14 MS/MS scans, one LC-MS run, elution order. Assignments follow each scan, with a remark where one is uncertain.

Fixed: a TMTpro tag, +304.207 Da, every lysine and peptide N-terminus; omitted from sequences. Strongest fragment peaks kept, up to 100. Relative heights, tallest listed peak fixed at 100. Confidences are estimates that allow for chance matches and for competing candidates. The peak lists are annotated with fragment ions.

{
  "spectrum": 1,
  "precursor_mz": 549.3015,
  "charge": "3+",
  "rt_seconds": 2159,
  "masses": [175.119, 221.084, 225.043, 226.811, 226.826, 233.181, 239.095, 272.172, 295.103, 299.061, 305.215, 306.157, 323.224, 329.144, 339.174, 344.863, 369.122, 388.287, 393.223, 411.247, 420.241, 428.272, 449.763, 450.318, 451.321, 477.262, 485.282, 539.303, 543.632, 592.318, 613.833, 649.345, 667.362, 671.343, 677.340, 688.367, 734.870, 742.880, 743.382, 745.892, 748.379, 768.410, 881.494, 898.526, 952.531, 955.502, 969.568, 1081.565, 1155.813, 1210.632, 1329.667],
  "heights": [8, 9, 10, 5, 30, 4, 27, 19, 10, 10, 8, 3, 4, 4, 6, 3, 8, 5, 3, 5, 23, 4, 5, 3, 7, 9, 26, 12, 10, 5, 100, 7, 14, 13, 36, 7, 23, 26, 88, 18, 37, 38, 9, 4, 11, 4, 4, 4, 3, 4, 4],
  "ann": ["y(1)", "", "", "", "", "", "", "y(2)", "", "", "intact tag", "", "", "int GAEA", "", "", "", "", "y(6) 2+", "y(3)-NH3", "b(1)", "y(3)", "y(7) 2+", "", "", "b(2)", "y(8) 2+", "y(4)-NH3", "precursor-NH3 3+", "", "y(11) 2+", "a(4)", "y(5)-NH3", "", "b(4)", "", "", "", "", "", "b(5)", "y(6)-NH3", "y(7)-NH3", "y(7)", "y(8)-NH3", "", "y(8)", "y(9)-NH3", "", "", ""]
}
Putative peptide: N[+0.9840]GAEAITQQRPR (0.99)
Mass error: -2.5 ppm | Intensity explained: 54%

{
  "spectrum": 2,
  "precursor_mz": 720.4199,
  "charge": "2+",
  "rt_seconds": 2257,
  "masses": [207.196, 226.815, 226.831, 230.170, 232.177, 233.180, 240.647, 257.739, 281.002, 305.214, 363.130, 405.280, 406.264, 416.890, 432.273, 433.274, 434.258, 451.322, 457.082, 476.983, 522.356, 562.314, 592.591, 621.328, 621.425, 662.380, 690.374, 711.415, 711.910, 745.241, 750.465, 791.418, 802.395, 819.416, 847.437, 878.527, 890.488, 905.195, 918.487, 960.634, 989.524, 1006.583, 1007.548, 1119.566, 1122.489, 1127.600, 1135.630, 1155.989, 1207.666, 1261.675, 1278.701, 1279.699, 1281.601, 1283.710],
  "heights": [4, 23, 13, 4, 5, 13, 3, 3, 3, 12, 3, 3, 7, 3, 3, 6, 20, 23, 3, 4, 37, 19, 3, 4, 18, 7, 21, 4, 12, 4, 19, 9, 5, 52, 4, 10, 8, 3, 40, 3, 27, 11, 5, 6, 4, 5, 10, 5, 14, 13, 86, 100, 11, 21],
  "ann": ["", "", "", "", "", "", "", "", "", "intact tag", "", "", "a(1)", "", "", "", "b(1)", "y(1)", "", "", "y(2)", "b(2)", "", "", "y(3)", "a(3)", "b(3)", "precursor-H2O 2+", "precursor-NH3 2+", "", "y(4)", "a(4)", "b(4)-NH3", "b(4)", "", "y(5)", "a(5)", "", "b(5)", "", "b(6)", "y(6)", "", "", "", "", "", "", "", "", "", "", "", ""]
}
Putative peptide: Q[+0.9840]QQEVAK (0.95); else QQ[+0.9840]QEVAK (0.05)
The peaks do not settle the modification site.
Mass error: -1.7 ppm | Intensity explained: 48%

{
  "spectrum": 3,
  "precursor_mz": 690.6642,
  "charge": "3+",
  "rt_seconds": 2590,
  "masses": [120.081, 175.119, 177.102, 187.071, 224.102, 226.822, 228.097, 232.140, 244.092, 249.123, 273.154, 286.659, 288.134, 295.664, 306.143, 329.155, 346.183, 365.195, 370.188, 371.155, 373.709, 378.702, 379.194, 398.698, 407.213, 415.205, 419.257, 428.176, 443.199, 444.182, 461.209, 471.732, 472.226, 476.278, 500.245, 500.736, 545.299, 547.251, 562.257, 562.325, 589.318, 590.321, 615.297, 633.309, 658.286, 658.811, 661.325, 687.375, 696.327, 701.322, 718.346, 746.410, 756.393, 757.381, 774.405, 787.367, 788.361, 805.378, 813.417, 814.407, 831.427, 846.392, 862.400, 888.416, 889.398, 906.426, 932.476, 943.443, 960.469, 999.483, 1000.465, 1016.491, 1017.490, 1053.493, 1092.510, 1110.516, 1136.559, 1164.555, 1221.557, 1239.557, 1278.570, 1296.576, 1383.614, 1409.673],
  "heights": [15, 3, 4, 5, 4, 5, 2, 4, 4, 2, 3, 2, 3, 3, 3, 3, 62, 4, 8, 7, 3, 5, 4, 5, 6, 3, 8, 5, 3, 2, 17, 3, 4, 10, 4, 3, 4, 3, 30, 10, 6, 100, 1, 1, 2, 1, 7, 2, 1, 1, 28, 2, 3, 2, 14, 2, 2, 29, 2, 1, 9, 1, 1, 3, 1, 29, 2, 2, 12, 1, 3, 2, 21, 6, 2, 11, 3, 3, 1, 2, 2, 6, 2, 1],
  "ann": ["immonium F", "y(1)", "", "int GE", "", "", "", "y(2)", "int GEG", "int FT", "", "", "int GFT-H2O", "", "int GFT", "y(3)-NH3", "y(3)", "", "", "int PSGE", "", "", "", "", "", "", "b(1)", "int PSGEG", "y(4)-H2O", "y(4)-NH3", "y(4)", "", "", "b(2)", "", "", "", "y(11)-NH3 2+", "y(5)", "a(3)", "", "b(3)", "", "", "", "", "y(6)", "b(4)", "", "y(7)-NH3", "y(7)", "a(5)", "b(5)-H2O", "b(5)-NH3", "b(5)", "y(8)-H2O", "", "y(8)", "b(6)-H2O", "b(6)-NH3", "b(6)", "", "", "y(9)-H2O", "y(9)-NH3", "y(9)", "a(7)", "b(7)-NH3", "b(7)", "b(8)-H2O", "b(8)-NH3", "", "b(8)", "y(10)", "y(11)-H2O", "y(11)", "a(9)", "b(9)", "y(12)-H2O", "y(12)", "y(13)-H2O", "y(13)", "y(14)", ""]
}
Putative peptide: NGNPSGEGFTSGVTN[+0.9840]NGR (0.98)
Mass error: -1.3 ppm | Intensity explained: 84%

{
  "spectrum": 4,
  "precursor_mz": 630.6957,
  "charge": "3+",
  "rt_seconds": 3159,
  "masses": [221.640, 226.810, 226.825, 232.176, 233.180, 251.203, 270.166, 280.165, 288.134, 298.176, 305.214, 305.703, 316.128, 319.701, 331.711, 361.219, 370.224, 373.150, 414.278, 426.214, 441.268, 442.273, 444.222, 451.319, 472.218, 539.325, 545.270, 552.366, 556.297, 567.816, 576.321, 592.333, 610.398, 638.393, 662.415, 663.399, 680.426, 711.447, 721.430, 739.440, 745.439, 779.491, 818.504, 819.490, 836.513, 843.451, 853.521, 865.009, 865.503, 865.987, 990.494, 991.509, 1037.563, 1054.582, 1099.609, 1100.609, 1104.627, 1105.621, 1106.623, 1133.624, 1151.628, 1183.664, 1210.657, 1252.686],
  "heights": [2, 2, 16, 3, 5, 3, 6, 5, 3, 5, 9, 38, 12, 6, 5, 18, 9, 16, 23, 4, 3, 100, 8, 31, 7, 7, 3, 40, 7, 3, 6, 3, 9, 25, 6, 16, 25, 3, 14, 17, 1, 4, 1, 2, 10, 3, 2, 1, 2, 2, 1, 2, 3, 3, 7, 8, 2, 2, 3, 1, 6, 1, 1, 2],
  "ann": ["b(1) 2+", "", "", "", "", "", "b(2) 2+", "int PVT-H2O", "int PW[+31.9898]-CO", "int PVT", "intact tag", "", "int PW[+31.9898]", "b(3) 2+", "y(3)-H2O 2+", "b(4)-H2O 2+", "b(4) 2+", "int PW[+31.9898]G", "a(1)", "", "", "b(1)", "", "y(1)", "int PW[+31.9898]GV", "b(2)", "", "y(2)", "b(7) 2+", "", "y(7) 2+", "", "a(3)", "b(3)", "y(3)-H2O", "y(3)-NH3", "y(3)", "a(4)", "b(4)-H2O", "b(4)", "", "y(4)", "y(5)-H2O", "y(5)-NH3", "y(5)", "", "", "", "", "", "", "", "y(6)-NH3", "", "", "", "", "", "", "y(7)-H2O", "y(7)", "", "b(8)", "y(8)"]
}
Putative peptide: HPVTPW[+31.9898]GVQTK (0.90)
Mass error: -0.2 ppm | Intensity explained: 78%

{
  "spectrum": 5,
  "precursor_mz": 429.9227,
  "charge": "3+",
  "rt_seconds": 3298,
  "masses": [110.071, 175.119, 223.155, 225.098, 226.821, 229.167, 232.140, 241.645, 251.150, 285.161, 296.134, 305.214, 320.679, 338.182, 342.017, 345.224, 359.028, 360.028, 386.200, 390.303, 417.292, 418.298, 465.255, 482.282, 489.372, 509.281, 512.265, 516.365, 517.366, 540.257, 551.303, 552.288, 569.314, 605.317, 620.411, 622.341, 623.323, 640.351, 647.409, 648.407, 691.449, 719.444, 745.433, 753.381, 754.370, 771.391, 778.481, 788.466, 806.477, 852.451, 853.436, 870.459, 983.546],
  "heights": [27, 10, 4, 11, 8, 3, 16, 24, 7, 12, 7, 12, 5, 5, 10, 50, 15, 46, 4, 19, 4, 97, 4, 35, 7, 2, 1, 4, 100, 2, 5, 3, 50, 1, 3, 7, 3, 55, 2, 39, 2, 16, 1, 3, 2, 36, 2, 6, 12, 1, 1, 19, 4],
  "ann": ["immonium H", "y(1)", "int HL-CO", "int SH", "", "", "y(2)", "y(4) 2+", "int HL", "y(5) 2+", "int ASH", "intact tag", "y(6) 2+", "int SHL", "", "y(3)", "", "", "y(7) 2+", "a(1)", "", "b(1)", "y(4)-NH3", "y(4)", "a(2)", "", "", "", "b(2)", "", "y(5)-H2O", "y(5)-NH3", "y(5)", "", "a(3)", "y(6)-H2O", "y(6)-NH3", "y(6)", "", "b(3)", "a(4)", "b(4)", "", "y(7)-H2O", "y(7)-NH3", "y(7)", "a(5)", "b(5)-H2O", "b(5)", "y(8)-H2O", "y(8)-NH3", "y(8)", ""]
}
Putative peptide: LVMASHLGR (0.50); else IVMASHLGR (0.50)
Mass alone cannot separate the I and L versions.

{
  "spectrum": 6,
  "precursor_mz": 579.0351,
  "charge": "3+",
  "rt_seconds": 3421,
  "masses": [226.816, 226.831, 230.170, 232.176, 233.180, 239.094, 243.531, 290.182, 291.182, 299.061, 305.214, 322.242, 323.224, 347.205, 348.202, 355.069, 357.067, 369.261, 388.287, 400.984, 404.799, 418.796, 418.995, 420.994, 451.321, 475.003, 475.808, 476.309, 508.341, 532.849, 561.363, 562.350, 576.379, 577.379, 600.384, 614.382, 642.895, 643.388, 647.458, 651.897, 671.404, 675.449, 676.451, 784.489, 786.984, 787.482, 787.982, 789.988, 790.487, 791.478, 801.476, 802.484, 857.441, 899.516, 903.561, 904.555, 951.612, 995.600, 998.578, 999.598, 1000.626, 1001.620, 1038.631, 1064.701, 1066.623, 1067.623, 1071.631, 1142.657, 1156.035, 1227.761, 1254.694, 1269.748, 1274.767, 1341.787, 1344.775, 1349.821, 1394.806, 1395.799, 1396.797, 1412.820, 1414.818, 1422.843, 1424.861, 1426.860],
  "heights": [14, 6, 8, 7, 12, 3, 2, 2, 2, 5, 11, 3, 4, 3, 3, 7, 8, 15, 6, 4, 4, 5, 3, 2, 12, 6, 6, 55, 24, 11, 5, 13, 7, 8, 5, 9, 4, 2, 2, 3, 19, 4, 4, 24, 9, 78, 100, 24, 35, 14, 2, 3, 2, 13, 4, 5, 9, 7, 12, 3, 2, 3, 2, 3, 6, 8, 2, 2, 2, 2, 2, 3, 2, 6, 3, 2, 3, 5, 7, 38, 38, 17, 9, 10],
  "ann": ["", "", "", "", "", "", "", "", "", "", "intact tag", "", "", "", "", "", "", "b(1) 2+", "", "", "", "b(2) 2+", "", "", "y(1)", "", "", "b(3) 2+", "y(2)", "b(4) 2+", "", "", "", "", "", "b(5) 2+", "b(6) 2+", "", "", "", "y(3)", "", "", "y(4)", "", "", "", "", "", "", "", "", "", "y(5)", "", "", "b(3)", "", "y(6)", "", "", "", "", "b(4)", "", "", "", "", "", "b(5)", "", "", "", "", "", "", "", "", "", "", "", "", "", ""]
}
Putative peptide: KVDLYGK (0.99)
Mass error: -1.5 ppm | Intensity explained: 26%

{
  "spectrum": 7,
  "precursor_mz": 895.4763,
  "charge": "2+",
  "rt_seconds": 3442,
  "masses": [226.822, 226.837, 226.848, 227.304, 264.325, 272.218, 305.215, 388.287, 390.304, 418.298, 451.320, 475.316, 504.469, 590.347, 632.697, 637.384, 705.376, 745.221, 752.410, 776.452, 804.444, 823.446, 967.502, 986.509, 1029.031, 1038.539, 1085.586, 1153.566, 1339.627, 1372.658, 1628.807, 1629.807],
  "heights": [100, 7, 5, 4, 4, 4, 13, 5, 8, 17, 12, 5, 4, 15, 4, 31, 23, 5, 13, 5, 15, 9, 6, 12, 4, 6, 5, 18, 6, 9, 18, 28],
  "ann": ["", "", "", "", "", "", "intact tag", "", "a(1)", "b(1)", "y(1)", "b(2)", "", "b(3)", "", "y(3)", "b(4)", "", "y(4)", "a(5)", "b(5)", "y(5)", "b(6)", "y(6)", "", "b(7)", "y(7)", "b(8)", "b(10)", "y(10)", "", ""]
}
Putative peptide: IGDDVYAN[+0.9840]GEK (0.99)
Mass error: -0.6 ppm | Intensity explained: 54%

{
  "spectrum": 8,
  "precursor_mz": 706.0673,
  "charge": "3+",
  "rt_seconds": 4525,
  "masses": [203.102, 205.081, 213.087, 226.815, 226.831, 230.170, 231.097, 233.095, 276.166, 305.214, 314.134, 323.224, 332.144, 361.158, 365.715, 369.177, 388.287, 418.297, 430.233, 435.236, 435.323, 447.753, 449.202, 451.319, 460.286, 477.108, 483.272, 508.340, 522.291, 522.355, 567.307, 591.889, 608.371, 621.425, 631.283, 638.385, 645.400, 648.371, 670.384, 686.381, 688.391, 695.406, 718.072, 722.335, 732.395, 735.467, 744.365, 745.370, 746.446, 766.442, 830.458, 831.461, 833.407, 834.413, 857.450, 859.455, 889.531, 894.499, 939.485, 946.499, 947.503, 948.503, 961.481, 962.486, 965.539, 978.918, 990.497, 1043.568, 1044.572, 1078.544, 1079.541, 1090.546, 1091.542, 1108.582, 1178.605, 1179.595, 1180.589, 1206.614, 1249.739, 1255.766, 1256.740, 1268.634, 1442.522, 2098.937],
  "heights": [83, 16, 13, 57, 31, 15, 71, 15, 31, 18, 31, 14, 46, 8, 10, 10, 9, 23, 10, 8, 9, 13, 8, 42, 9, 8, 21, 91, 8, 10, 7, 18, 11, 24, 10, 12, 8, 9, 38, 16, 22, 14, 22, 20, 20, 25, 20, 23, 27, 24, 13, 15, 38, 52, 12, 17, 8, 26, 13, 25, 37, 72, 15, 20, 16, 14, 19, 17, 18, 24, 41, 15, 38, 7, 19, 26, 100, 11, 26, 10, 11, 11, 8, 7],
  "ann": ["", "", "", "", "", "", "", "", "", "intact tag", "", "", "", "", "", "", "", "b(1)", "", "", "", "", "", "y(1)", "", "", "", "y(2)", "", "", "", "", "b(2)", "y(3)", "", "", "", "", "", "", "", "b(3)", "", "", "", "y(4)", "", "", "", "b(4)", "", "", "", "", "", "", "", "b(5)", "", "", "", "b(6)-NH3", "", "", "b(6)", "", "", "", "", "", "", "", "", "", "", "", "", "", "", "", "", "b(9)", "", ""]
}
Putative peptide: LW[+3.9949]SAQASSEINLGK (0.90)
Mass error: -1.0 ppm | Intensity explained: 21%

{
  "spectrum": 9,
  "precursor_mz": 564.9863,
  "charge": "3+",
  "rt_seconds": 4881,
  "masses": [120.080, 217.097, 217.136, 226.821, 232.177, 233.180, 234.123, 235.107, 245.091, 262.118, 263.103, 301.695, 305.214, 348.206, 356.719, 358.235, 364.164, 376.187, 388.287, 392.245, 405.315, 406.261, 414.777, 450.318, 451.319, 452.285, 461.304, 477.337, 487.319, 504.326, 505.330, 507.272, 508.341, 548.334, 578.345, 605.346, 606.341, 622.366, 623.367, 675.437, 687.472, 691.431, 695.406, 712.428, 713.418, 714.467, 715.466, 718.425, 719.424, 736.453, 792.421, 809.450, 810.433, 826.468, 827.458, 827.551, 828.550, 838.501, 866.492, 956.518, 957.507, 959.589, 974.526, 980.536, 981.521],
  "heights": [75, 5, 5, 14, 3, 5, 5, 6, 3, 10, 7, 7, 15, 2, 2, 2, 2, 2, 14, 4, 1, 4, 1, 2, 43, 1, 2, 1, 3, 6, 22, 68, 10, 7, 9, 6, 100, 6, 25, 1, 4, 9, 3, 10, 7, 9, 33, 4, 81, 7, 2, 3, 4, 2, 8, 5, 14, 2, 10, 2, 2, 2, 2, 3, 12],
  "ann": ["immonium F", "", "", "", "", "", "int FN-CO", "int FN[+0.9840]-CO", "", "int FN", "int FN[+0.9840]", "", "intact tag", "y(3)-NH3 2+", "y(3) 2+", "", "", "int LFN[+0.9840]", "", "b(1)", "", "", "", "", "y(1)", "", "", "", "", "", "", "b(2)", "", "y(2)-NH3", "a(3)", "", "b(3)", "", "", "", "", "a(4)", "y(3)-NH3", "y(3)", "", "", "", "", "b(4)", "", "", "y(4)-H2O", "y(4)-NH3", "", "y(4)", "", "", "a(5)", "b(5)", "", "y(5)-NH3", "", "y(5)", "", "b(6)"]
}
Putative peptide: SDVLFN[+0.9840]FNK (0.95)
Mass error: -0.5 ppm | Intensity explained: 67%

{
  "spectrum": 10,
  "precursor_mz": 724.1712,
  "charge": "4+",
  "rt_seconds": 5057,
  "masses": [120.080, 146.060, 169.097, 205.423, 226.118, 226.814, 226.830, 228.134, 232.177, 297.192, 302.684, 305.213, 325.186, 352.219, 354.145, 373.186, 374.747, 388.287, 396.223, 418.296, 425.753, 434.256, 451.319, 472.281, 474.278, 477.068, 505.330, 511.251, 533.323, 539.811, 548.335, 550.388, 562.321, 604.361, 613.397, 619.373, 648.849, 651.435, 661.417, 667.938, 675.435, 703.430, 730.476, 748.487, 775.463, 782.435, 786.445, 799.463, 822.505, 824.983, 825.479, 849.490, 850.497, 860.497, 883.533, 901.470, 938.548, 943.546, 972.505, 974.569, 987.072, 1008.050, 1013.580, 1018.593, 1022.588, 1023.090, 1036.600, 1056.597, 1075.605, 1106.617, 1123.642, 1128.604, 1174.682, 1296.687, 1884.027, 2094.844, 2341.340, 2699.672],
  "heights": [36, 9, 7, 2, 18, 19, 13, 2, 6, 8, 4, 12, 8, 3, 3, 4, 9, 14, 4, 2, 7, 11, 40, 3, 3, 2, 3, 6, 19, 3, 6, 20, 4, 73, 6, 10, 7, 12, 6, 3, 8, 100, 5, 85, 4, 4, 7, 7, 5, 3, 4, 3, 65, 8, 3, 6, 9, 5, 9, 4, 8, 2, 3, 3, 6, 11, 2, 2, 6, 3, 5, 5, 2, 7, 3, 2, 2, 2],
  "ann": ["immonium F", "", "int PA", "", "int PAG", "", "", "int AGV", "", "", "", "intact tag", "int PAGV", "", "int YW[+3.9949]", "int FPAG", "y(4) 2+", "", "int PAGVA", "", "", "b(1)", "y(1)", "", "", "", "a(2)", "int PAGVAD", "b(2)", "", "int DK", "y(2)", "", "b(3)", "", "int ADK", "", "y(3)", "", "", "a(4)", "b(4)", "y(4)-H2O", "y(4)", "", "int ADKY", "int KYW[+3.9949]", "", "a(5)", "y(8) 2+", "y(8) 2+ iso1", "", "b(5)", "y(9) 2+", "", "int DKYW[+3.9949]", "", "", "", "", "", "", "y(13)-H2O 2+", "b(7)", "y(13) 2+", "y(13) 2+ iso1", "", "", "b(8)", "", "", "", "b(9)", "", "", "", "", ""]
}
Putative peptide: EVAVFPAGVADKYW[+3.9949]PTVK (0.85); else something else (0.15)
Mass error: -0.5 ppm | Intensity explained: 75%

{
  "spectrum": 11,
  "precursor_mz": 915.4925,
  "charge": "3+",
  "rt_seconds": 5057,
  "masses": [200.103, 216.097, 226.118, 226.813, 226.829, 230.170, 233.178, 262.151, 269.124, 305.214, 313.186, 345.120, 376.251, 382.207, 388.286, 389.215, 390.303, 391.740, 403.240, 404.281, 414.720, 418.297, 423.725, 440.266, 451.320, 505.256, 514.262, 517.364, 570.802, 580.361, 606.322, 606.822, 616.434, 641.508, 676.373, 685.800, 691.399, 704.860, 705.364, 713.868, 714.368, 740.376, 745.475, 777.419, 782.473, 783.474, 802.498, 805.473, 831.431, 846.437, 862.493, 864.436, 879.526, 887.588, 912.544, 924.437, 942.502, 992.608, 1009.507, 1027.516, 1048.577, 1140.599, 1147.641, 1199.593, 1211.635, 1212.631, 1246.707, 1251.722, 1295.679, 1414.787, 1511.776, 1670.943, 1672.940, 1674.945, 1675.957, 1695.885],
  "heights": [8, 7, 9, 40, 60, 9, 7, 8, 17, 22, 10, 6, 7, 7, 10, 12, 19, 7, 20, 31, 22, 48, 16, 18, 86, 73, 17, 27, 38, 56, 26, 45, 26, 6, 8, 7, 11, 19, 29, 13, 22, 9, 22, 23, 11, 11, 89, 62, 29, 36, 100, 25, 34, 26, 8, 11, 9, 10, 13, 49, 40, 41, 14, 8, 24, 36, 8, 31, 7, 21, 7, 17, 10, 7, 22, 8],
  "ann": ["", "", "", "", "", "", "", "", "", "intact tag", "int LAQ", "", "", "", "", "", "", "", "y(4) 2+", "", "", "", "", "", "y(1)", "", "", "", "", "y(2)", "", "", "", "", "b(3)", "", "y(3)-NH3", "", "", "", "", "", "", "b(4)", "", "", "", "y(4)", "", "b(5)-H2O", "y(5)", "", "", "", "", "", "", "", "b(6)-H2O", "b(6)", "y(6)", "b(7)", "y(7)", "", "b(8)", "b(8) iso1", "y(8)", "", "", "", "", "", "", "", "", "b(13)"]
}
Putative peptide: WANTSYLAQSAVVWGPQEK selected as M+1 (0.98)
Intensity explained: 37% | Protein: 2-hydroxymuconic semialdehyde dehydrogenase (Bd0581, Q6MQ98)

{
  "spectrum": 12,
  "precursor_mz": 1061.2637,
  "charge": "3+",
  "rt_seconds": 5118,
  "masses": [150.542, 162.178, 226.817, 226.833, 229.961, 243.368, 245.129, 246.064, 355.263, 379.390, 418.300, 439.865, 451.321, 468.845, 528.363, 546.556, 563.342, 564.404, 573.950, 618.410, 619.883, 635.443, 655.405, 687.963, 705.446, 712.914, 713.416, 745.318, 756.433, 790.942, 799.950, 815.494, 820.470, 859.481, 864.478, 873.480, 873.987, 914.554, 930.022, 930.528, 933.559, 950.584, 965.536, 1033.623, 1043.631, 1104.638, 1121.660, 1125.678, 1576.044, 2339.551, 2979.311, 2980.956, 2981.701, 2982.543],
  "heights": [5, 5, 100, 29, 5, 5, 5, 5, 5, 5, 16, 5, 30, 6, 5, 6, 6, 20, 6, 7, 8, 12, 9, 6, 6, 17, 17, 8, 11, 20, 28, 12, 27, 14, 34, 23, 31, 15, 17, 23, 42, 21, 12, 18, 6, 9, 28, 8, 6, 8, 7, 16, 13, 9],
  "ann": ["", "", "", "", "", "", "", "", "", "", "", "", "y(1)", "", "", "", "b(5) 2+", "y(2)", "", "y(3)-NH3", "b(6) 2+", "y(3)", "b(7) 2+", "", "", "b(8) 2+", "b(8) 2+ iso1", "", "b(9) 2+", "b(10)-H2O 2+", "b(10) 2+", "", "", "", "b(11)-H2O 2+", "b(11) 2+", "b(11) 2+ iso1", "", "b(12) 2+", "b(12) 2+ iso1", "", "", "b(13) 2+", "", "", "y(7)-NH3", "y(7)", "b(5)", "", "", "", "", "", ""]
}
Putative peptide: KTSAELADSSFIAMPFNQALK (0.99)
Mass error: +0.6 ppm | Intensity explained: 45% | Protein: EcxA zinc-binding domain-containing protein (Bd3137, Q6MIL8)

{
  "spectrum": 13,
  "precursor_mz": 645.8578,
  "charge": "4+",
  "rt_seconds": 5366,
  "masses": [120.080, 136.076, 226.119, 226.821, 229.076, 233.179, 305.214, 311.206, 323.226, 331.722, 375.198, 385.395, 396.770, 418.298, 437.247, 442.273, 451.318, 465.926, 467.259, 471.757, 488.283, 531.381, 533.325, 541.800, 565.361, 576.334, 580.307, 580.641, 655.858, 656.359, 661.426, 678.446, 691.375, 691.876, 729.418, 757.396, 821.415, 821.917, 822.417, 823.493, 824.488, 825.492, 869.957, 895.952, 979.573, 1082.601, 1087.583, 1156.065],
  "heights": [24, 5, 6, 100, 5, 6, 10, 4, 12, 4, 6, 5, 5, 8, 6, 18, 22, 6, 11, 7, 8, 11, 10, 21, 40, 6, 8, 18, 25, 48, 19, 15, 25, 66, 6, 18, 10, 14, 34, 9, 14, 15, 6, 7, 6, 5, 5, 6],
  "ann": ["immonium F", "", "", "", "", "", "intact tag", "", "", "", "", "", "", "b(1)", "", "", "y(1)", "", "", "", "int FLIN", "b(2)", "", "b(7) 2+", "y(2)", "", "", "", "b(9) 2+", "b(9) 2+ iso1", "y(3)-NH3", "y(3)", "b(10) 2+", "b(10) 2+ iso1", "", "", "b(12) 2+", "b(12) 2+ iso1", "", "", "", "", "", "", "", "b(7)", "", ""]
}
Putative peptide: IIHPMGEIDAMEFLINK selected as M+1 (0.90)
Intensity explained: 50%

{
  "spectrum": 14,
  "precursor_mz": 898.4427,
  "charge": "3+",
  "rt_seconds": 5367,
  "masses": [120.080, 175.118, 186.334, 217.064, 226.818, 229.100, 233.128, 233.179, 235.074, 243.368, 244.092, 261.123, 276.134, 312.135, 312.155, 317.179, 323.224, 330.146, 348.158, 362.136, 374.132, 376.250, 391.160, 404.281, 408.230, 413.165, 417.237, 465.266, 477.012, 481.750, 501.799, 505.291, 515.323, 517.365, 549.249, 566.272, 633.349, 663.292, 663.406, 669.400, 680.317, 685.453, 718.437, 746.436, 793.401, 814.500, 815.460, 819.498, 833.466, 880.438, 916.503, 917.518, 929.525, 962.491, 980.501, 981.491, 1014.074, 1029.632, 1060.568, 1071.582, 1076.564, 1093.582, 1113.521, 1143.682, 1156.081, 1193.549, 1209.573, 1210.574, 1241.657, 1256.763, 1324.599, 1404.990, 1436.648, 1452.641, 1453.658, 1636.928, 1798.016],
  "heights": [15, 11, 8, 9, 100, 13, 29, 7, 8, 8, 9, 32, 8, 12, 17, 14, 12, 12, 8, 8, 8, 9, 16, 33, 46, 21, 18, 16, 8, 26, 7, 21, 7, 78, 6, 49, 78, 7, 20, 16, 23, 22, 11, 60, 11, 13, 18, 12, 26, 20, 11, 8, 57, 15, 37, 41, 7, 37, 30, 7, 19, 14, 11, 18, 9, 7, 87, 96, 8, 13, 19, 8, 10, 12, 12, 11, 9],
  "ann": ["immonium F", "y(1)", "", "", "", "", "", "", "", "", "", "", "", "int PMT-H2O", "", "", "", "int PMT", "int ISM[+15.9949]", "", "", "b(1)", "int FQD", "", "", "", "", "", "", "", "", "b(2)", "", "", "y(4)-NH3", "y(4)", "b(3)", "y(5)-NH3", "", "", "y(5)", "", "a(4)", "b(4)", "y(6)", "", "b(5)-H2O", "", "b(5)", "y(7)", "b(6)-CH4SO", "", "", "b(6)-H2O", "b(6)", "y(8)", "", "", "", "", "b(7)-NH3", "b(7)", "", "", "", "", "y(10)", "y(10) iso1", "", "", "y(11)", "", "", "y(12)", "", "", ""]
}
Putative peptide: AEQISM[+15.9949]IFQDPMTSLNPYMR selected as M+1 (0.99)
Intensity explained: 46%

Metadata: Protease: trypsin. The data come from Orbitrap Fusion Lumos.